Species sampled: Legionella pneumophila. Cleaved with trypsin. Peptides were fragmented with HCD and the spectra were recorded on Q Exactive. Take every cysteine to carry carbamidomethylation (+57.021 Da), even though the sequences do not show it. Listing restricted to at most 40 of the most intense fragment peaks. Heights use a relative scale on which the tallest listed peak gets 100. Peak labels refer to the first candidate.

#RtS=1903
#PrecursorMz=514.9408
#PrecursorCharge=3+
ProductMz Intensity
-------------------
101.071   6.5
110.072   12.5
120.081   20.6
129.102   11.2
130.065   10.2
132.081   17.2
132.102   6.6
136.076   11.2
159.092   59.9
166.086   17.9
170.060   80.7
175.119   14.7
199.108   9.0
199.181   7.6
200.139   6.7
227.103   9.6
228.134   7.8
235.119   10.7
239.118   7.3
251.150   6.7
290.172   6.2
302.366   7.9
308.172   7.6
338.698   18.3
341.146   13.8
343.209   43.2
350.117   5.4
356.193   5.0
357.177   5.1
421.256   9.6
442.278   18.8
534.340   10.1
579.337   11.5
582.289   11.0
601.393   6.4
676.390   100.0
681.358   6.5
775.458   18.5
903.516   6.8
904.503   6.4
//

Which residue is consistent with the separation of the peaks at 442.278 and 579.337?
Gap: 137.059 | Match: histidine (H) | Residue mass: 137.059

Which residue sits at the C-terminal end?
Arginine (R)

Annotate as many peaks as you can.
* 175.119 = y1
* 343.209 = y3
* 442.278 = y4
* 579.337 = y5
* 290.172 = y5++
* 676.390 = y6
* 338.698 = y6++
* 775.458 = y7
* 903.516 = y8
* 199.108 = internal-PE-CO
* 200.139 = internal-NL-CO
* 227.103 = internal-PE
* 228.134 = internal-NL
* 235.119 = internal-PH
* 341.146 = internal-PEN
* 356.193 = internal-NLQ
* 357.177 = internal-ENL
* 582.289 = internal-PENLQ
* 681.358 = internal-PENLQV
* 101.071 = imm. Q
* 110.072 = imm. H
* 159.092 = imm. W

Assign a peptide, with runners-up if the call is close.
WPENLQVPHVPAR
Reliability: very likely, 90%

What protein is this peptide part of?
TolC family outer membrane protein (JBJ86_11260, A0AAN5PKS8), residues 215 to 227 (not unique: other genes encoding it, 1).